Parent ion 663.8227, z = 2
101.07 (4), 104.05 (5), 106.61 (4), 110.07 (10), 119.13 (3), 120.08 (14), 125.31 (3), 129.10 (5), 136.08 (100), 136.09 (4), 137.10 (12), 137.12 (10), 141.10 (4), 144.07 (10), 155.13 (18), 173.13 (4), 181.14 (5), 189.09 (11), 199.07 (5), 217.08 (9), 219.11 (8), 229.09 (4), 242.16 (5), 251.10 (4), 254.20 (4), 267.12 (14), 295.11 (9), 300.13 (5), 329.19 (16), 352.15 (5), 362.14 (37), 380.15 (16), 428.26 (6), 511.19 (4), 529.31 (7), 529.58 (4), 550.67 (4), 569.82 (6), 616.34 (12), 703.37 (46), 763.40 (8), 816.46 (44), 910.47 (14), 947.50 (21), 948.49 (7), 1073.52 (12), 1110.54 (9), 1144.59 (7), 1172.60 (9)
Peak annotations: 155.13 -> y1 +K[Label:13C(6)15N(2)], 242.16 -> y2 +S, 329.19 -> y3 +S, 428.26 -> y4 +V, 529.31 -> y5 +T, 616.34 -> y6 +S, 703.37 -> y7 +S, 816.46 -> y8 +L, 947.50 -> y9 +M, 1110.54 -> y10 +Y, 217.08 -> b2 +DT, 380.15 -> b3 +Y, 511.19 -> b4 +M, 137.12 -> y1-H2O, 199.07 -> b2-H2O, 362.14 -> b3-H2O, 189.09 -> a2, 352.15 -> a3, 267.12 -> int(YM-CO), 295.11 -> int(YM), 104.05 -> imm. M, 136.08 -> imm. Y
Proposed sequence: DTYMLSSTVSSK[Label:13C(6)15N(2)]
Confidence: near certain, 99%
Alternative assignments: none found
Molecular formula: C49[13C]6H91N11[15N]2O22S
Precursor mass error: +3.3 ppm
Explained intensity: 70%
Taxon: Homo sapiens

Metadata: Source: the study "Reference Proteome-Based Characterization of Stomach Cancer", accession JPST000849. Sample organism: Homo sapiens. Sample conditions: strain: SNU-16; material: cells; health: stomach cancer; fraction: fraction 6. Digestion protease: trypsin. Run on Q Exactive, fragmented with HCD.